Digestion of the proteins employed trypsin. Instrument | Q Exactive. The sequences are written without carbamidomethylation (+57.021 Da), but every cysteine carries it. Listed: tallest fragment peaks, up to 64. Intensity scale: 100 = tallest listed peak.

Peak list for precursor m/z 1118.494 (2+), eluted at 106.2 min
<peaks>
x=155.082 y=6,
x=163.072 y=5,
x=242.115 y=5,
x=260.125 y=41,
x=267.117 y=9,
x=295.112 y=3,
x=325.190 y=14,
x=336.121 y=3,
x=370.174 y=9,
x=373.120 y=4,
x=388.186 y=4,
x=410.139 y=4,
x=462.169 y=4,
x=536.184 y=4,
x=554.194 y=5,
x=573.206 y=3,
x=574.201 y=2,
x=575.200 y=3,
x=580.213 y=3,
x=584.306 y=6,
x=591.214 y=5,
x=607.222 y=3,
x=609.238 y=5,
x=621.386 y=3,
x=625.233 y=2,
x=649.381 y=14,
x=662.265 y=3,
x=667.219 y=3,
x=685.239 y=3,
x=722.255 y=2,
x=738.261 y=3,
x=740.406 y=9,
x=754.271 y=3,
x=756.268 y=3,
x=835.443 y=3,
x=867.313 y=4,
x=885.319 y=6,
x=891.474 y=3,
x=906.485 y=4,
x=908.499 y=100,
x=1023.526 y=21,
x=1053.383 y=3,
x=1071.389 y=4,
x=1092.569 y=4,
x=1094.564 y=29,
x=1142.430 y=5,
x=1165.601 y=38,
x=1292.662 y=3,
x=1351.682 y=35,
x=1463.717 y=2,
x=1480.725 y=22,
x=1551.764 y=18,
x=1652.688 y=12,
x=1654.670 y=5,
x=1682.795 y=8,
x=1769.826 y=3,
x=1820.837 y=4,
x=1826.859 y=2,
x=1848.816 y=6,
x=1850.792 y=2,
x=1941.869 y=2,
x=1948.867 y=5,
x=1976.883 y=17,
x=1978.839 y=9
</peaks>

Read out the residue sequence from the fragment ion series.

The 2+ precursor at m/z 1118.494 corresponds to a neutral mass of 2234.973 Da.

y ladder as read from the C-terminus, with water plus a proton (19.018) as the base:
y2 163.072: +144.054 = perhaps G + S (order unknown)
y3 260.125: +97.053 = P
y4 388.186: +128.061 = Q
y6 584.306: +196.120 = perhaps P + V (order unknown)
y7 740.406: +156.100 = R
y9 908.499: +168.093 = perhaps A + P (order unknown)
y10 1023.526: +115.027 = D
y11 1094.564: +71.038 = A
y12 1165.601: +71.037 = A
y13 1351.682: +186.081 = W
y14 1480.725: +129.043 = E
y15 1551.764: +71.039 = A
y16 1682.795: +131.031 = M
y17 1769.826: +87.031 = S
y18 1826.859: +57.033 = G
y19 1941.869: +115.010 = D
Final y -> MH+: 294.11 = perhaps F + M(+15.99), or M + Y (order unknown)

Take a proton (1.007) as the start and read the b series from the N-terminus:
b2 295.112: +294.105 = perhaps F + M(+15.99), or M + Y (order unknown)
b3 410.139: +115.027 = D
b5 554.194: +144.055 = perhaps G + S (order unknown)
b6 685.239: +131.045 = M
b7 756.268: +71.029 = A
b8 885.319: +129.051 = E
b9 1071.389: +186.070 = W
b10 1142.430: +71.041 = A
b(n) 1652.688: +510.258 = unidentified residues
b(n) 1848.816: +196.128 = perhaps P + V (order unknown)
b(n) 1976.883: +128.067 = Q
Interval from the last b ion to the full peptide (MH+ less H2O): 241.09 = unidentified residues

That gives <294.105>DGSMAEWAAD<168.093>R<196.128>QP<144.054>; these steps do not settle the rest.

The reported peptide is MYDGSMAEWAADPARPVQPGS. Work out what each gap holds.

294.105: MY, 294.104 by calculation
168.093: PA, 168.090 by calculation
196.128: PV, 196.121 by calculation
144.054: GS, 144.053 by calculation
Its calculated mass is 2234.972 Da, and the precursor gives 2234.973.

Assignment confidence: 0.99
Fragment ions:
mz,ion
155.082,int(PG)
163.072,y2
242.115,y3-H2O
260.125,y3
267.117,a2
295.112,b2
325.190,int(PVQ)
336.121,int(YDG)
370.174,y4-H2O
388.186,y4
410.139,b3
536.184,b5-H2O
554.194,b5
584.306,y6
649.381,int(PARPVQ)
667.219,b6-H2O
685.239,b6
738.261,b7-H2O
740.406,y7
756.268,b7
867.313,b8-H2O
885.319,b8
891.474,y9-NH3
908.499,y9
1023.526,y10
1053.383,b9-H2O
1071.389,b9
1094.564,y11
1142.430,b10
1165.601,y12
1351.682,y13
1480.725,y14
1551.764,y15
1652.688,b15
1682.795,y16
1769.826,y17
1826.859,y18
1848.816,b17
1941.869,y19
1948.867,a18
1976.883,b18